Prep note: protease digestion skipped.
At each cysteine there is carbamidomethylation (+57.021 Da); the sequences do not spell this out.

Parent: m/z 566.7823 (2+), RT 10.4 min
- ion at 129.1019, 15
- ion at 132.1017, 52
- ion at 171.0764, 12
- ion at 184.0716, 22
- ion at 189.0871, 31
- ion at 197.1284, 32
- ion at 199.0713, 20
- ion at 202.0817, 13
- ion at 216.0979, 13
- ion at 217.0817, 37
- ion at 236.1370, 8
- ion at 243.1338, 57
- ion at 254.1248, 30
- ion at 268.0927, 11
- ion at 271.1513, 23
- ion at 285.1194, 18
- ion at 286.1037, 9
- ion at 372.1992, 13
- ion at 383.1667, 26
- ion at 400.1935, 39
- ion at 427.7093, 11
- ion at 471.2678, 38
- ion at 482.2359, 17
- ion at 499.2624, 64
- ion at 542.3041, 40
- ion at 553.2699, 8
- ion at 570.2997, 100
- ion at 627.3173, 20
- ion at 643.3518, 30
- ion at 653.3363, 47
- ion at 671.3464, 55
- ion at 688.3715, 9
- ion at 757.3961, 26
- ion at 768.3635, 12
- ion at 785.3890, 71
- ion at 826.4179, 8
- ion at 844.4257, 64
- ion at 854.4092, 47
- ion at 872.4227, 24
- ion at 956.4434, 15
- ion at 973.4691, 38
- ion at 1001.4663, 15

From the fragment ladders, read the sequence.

A precursor at m/z 566.7823 with charge 2+ means a neutral mass of 1131.550 Da.

b ladder as read from the N-terminus, with a proton (1.007) as the base:
b2 271.1513: +270.1440 = perhaps N + R (order unknown)
b3 400.1935: +129.0422 = E
b4 499.2624: +99.0689 = V
b5 570.2997: +71.0373 = A
b6 671.3464: +101.0467 = T
b7 785.3890: +114.0426 = N
b8 872.4227: +87.0337 = S
b9 1001.4663: +129.0436 = E
(MH+ - H2O) less the final b ion: 113.08 = L/I

Sequence with mass gaps: <270.1440>EVATNSEL. I and L are not distinguished.

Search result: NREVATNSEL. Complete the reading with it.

- NR: calculated 270.144, observed 270.1440
The peptide's calculated mass is 1131.552 Da.

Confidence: confident
Peaks accounted for: 132.1017 [y1]; 184.0716 [int. NS-H2O]; 189.0871 [int. SE-CO]; 199.0713 [int. SE-H2O]; 202.0817 [int. NS]; 216.0979 [int. TN]; 217.0817 [int. SE]; 243.1338 [y2-H2O]; 254.1248 [b2-NH3]; 271.1513 [b2]; 372.1992 [a3]; 383.1667 [b3-NH3]; 400.1935 [b3]; 427.7093 [b8-H2O^2]; 471.2678 [a4]; 482.2359 [b4-NH3]; 499.2624 [b4]; 542.3041 [a5]; 553.2699 [b5-NH3]; 570.2997 [b5]; 643.3518 [a6]; 653.3363 [b6-H2O]; 671.3464 [b6]; 757.3961 [a7]; 768.3635 [b7-NH3]; 785.3890 [b7]; 844.4257 [a8]; 854.4092 [b8-H2O]; 872.4227 [b8]; 973.4691 [a9]; 1001.4663 [b9]